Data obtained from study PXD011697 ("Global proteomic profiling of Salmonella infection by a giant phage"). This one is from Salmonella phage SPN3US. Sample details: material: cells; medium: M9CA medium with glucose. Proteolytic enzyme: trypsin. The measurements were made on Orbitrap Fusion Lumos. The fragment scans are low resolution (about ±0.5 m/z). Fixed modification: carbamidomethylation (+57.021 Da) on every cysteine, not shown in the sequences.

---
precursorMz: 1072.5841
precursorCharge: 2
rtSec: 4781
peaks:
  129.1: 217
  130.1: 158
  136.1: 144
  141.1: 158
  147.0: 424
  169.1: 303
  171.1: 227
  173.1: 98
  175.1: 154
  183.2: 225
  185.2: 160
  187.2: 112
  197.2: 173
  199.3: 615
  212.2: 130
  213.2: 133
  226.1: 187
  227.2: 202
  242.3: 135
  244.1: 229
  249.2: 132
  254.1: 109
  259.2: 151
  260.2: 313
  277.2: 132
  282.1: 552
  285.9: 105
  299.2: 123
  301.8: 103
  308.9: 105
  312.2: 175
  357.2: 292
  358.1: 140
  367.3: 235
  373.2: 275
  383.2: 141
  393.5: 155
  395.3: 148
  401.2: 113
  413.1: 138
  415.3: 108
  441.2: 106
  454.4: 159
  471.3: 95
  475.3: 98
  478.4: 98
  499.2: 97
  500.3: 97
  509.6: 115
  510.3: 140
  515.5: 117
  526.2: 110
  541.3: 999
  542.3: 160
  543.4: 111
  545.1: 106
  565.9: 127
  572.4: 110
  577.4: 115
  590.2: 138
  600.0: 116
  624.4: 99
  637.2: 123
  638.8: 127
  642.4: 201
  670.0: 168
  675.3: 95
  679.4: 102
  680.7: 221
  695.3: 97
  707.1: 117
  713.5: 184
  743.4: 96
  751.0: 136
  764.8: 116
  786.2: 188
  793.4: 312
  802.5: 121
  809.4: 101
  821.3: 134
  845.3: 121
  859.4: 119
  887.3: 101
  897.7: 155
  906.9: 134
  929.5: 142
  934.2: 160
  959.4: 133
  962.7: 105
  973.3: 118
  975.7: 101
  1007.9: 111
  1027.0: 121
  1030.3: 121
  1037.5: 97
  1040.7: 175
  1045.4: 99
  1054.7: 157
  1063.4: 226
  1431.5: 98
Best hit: LLATEFGDREDLAATPALIK
Certainty: 99%
Alternatives: none
Mods: none
Molecular formula: C96H158N24O31
Calculated monoisotopic mass: 2143.1525 Da
Precursor error: +0.5 ppm
Intensity explained: 27%
Bonds covered: 10 of 19
Protein: Uncharacterized protein (SPN3US_0170, G5DER3)
Taxon: Salmonella phage
Neutral mass: 2143.154 Da
Residues the ladder does not order: A3-F6, D8-D11, L12-A13, P16-A17
Fragment ions: y1-H2O (129.1), y1 (147.0), a2 (199.3), b2 (227.2), y2-H2O (242.3), y2 (260.2), y3 (373.2), a5 (500.3), b5-H2O (510.3), y5 (541.3), y5 isotope (542.3), y6-H2O or b11(2+) (624.4), y6 (642.4), b6 (675.3), y13(2+) (707.1), y7 (713.5), y9 (897.7)